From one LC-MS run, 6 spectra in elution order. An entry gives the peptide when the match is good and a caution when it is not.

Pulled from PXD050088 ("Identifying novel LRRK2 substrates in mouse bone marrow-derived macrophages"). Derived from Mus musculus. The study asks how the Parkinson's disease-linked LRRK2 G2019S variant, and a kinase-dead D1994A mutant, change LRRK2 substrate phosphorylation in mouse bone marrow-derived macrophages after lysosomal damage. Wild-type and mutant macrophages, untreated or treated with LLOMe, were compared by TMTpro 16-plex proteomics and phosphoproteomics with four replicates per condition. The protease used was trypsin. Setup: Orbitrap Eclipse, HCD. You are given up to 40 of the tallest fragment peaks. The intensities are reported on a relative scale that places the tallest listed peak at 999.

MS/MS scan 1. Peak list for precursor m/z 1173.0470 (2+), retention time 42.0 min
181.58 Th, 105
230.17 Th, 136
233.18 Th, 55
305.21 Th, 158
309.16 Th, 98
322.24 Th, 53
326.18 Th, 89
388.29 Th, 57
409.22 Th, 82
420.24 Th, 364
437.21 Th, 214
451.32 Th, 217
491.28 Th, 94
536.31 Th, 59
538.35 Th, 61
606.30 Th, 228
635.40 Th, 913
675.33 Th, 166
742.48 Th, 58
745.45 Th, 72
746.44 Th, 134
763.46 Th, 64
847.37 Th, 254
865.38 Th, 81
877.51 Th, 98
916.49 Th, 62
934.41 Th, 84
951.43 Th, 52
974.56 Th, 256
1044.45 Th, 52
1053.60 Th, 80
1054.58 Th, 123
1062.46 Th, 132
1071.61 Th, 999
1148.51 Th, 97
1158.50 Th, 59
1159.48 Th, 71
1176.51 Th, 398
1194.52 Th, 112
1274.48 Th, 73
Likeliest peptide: [TMTpro]-DADSGDS[Phospho]QNPPNQPSK[TMTpro]
ID confidence: 55%
Competing matches: [TMTpro]-DADS[Phospho]GDSQNPPNQPSK[TMTpro] (40%)
Positional isomers that this scan does not fully resolve.
Marked peaks, taking the likeliest candidate: 305.21 [whole tag], 309.16 [int. NPP], 420.24 [b1], 437.21 [int. QNPP], 451.32 [y1], 491.28 [b2], 538.35 [y2], 606.30 [b3], 635.40 [y3], 675.33 [b4-H2O], 745.45 [y4-H2O], 746.44 [y4-NH3], 763.46 [y4], 847.37 [b6-H2O], 865.38 [b6], 877.51 [y5], 934.41 [b7-H3PO4], 974.56 [y6], 1053.60 [y7-H2O], 1054.58 [y7-NH3], 1062.46 [b8-H3PO4], 1071.61 [y7], 1176.51 [b9-H3PO4], 1274.48 [b9]

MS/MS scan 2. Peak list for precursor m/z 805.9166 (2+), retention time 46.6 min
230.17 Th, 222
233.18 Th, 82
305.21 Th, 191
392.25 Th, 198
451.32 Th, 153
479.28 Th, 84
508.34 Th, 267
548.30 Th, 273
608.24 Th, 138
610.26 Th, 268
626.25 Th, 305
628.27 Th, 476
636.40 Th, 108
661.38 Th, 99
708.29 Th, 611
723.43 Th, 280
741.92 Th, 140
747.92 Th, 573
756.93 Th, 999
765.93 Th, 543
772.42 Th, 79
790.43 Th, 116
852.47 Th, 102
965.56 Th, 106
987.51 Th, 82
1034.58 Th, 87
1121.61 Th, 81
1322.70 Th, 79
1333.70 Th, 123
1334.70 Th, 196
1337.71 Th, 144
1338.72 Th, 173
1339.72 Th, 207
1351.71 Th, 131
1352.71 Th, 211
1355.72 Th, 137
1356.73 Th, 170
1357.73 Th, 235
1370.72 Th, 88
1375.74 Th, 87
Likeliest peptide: [TMTpro]-SSS[Phospho]LESQGK[TMTpro]
ID confidence: 95%
Competing matches: nothing close
Chemical formula: C52[13C]14H114N13[15N]4O26P
Intensity explained: 42%
Protein match: FERM domain-containing protein 4A (Frmd4a, Q8BIE6)
Marked peaks: 305.21 [whole tag], 392.25 [b1], 451.32 [y1], 479.28 [b2], 508.34 [y2], 548.30 [b3-H3PO4], 628.27 [b3-H2O], 636.40 [y3], 661.38 [b4-H3PO4], 723.43 [y4], 756.93 [precursor-H3PO4^2+], 790.43 [b5-H3PO4], 852.47 [y5], 965.56 [y6], 1034.58 [y7-H3PO4], 1121.61 [y8-H3PO4]

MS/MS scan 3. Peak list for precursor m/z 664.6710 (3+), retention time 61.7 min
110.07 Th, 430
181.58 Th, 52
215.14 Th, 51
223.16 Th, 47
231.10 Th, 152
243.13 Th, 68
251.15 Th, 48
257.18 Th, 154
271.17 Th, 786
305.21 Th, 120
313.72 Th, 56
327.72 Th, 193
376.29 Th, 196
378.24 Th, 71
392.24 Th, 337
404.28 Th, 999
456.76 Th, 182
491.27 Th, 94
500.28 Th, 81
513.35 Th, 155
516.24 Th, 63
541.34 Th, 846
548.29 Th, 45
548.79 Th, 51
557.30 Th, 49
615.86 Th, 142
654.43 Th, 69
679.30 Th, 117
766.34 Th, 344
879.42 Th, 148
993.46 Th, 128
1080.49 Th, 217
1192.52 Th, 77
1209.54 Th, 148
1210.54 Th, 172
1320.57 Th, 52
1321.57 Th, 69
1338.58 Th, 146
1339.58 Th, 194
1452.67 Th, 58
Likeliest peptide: [TMTpro]-VHIEFT[Phospho]EGEDK[TMTpro]
ID confidence: 90%
Competing matches: nothing close
Chemical formula: C73[13C]14H137N16[15N]4O30P
Intensity explained: 69%
Protein match: Vigilin (Hdlbp, Q8VDJ3)
Marked peaks: 110.07 [imm H], 215.14 [int. IE-CO], 223.16 [int. HI-CO], 243.13 [int. IE], 251.15 [int. HI], 271.17 [b2^2+], 305.21 [whole tag], 327.72 [b3^2+], 376.29 [a1], 392.24 [b4^2+], 404.28 [b1], 513.35 [a2], 541.34 [b2], 654.43 [b3], 1209.54 [y7], 1210.54 [y7 13C], 1320.57 [y8-H2O], 1321.57 [y8-H2O 13C], 1338.58 [y8], 1339.58 [y8 13C]

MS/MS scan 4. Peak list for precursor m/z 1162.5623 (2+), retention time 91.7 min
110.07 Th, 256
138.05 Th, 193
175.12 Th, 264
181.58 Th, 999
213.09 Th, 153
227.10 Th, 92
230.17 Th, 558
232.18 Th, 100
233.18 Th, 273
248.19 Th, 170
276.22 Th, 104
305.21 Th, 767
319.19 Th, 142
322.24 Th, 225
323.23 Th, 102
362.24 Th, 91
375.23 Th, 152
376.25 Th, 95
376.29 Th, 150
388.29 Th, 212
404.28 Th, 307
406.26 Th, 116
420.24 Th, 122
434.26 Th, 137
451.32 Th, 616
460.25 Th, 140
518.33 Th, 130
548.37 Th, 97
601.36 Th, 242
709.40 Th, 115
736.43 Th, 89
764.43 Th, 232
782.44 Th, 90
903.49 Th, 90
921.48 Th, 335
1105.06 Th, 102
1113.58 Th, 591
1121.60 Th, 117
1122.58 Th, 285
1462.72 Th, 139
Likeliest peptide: [TMTpro]-VNT[Phospho]YPEDSLPDEEK[TMTpro]
ID confidence: 98%
Competing matches: nothing close
Chemical formula: C86[13C]14H157N18[15N]4O38P
Intensity explained: 41%
Protein match: Mitogen-activated protein kinase kinase kinase kinase 5 (Map4k5, Q8BPM2)
Marked peaks: 305.21 [whole tag], 376.29 [a1], 404.28 [b1], 451.32 [y1], 518.33 [b2], 601.36 [b3-H3PO4], 709.40 [y3], 764.43 [b4-H3PO4], 921.48 [y5], 1113.58 [precursor-H3PO4^2+], 1121.60 [y7], 1462.72 [y10]

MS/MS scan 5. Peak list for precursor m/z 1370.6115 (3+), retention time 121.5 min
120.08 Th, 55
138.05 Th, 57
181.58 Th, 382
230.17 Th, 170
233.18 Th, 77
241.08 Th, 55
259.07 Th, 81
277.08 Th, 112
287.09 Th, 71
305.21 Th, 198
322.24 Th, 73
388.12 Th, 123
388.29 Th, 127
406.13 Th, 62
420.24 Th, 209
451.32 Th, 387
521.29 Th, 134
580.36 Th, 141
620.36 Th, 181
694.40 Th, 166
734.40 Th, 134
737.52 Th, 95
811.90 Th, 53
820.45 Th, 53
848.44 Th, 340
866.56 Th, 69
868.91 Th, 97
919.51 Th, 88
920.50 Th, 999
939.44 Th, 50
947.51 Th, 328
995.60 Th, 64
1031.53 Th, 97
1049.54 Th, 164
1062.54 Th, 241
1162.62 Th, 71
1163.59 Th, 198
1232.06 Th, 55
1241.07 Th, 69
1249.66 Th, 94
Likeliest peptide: [TMTpro]-DTVNNVDTSS[Phospho]SDFTM[Oxidation]LQEM[Oxidation]EEASLEPENEK[TMTpro]
ID confidence: 30%
Competing matches: [TMTpro]-DTVNNVDTS[Phospho]SSDFTM[Oxidation]LQEM[Oxidation]EEASLEPENEK[TMTpro] (30%); [TMTpro]-DTVNNVDTSSS[Phospho]DFTM[Oxidation]LQEM[Oxidation]EEASLEPENEK[TMTpro] (25%); [TMTpro]-DTVNNVDTSSSDFT[Phospho]M[Oxidation]LQEM[Oxidation]EEASLEPENEK[TMTpro] (10%)
Positional isomers that this scan does not fully resolve.
Protein match: Scaffold attachment factor B1 (Safb, D3YXK2)
Marked peaks, taking the likeliest candidate: 120.08 [imm F], 259.07 [int. EM[Oxidation]-H2O], 277.08 [int. EM[Oxidation]], 305.21 [whole tag], 388.12 [int. EM[Oxidation]E-H2O], 406.13 [int. EM[Oxidation]E], 420.24 [b1], 451.32 [y1], 521.29 [b2], 580.36 [y2], 620.36 [b3], 694.40 [y3], 734.40 [b4], 820.45 [a5], 848.44 [b5], 919.51 [a6], 920.50 [y5], 947.51 [b6], 1031.53 [y6-H2O], 1049.54 [y6], 1062.54 [b7], 1162.62 [y7], 1163.59 [b8], 1249.66 [y8]

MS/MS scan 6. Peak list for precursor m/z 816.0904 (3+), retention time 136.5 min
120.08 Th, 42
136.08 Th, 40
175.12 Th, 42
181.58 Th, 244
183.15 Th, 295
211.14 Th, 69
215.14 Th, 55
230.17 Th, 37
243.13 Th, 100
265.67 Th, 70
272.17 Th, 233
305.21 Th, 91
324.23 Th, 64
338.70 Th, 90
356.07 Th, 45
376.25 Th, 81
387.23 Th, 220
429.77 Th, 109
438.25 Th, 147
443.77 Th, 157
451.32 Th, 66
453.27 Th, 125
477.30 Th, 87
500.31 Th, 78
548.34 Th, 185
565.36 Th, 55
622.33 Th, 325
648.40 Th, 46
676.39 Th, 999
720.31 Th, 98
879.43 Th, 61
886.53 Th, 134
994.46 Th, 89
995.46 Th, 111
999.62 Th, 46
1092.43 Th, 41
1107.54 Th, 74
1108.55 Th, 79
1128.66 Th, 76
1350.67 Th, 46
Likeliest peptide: [TMTpro]-ATAQPIIEILDEQPSPS[Phospho]PR
ID confidence: 95%
Competing matches: nothing close
Chemical formula: C98[13C]7H174N25[15N]2O37P
Intensity explained: 74%
Protein match: Sp110 nuclear body protein (Sp110, Q8BVK9)
Marked peaks: 175.12 [y1], 183.15 [int. PI-CO], 211.14 [int. PI], 215.14 [int. IE-CO], 243.13 [int. IE], 272.17 [y2], 305.21 [whole tag], 324.23 [int. PII], 376.25 [b1], 438.25 [y4-H3PO4], 453.27 [int. PIIE], 477.30 [b2], 548.34 [b3], 622.33 [y6-H3PO4], 648.40 [a4], 676.39 [b4], 720.31 [y6], 879.43 [y8-H3PO4], 886.53 [b6], 994.46 [y9-H3PO4], 995.46 [y9-H3PO4 13C], 999.62 [b7], 1092.43 [y9], 1107.54 [y10-H3PO4], 1108.55 [y10-H3PO4 13C], 1128.66 [b8]